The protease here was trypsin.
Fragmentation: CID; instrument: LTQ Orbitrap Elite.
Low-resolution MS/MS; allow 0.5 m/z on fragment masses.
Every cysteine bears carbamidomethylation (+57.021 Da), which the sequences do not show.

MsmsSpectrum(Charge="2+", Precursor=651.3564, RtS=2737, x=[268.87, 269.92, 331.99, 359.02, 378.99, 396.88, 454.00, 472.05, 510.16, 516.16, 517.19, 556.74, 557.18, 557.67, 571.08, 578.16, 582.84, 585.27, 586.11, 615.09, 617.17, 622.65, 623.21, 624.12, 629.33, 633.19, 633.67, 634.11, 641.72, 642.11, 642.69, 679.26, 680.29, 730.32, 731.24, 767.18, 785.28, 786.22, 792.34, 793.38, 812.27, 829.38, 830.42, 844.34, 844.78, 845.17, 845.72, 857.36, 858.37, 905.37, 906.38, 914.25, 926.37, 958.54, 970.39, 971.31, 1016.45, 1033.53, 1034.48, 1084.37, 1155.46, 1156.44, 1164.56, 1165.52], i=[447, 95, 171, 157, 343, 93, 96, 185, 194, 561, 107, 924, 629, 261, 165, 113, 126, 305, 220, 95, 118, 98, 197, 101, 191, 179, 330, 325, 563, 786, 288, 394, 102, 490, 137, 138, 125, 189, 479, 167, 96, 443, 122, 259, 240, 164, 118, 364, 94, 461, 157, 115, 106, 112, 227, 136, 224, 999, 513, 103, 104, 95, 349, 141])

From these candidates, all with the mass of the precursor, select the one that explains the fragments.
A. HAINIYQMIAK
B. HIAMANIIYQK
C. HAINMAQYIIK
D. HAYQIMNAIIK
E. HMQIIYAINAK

It is E, HMQIIYAINAK. Compare the matched b and y ions: 6 for A, 4 for B, 4 for C, 5 for D and 18 for E.

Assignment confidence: 0.99
Peak labels: y3 = 331.99 | y5 = 516.16 | y6 = 679.26 | y7 = 792.34 | y8 = 905.37 | y9 = 1033.53 | y10 = 1164.56 | y10++ = 582.84 | b2 = 268.87 | b4 = 510.16 | b5 = 623.21 | b6 = 786.22 | b7 = 857.36 | b8 = 970.39 | b9 = 1084.37 | b10 = 1155.46 | y9-NH3 = 1016.45 | b3-H2O = 378.99 | y7++ or b3 = 396.88 | p-H2O++ = 642.11 | y5 M+1 = 517.19 | b5 M+1 = 624.12 | y6 M+1 = 680.29 | y7 M+1 = 793.38 | b7 M+1 = 858.37 | y8 M+1 = 906.38 | b8 M+1 = 971.31 | y9 M+1 = 1034.48 | b10 M+1 = 1156.44 | y10 M+1 = 1165.52